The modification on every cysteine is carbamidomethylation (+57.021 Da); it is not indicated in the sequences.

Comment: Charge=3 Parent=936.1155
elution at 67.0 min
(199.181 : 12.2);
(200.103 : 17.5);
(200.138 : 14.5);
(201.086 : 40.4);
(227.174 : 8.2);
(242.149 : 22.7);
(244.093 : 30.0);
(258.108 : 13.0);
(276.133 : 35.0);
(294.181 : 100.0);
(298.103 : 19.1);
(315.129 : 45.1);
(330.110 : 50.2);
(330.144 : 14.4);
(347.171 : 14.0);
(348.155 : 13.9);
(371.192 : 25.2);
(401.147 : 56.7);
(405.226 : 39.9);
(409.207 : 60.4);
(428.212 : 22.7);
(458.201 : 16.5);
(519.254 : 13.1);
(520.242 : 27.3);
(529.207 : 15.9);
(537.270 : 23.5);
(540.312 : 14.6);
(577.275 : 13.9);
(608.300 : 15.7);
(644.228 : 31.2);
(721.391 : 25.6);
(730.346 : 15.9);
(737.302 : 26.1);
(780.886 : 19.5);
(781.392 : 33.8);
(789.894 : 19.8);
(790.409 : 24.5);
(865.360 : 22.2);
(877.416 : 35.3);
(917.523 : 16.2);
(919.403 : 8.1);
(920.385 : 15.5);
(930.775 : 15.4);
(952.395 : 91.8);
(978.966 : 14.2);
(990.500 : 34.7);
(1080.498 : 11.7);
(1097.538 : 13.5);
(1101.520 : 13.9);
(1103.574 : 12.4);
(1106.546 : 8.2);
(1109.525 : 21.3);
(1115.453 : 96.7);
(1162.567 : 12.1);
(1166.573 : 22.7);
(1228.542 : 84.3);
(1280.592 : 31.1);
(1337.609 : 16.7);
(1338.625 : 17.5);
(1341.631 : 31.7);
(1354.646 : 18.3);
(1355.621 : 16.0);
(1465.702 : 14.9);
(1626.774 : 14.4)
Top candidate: EAFQLFDRTGDGKILYSQCGDVMR [near certain]
PTMs: only the fixed ones | Theoretical neutral mass: 2805.3214 Da | Precursor error: +1.2 ppm | Explained intensity: 39% | Cleavages seen: 13 of 23 | From protein: Myosin light polypeptide 6 (MYL6, P60660) | Protein's organism: Homo sapiens | Neutral mass: 2805.325 Da
Fragment ions: 405.226 is y3 | 577.275 is y5 | 737.302 is y6 | 865.360 is y7 | 952.395 is y8 | 1115.453 is y9 | 1228.542 is y10 | 1341.631 is y11 | 1109.525 is y19^2 | 201.086 is b2 | 348.155 is b3 | 1280.592 is b11 | 1337.609 is b12 | 1465.702 is b13 | 789.894 is b14^2 | 330.144 is b3-18 | 458.201 is b4-18 | 780.886 is b14-18^2 | 781.392 is b14-17^2 | 347.171 is int AFQ

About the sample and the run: The sample originates from Homo sapiens. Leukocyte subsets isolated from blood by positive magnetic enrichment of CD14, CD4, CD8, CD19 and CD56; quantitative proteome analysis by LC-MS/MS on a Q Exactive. Conditions of this sample: clinical group: rheumatoid arthritis; material: CD14+ monocytes; method: LC-MS/MS Q Exactive. Protease used: trypsin. The fragmentation method was HCD.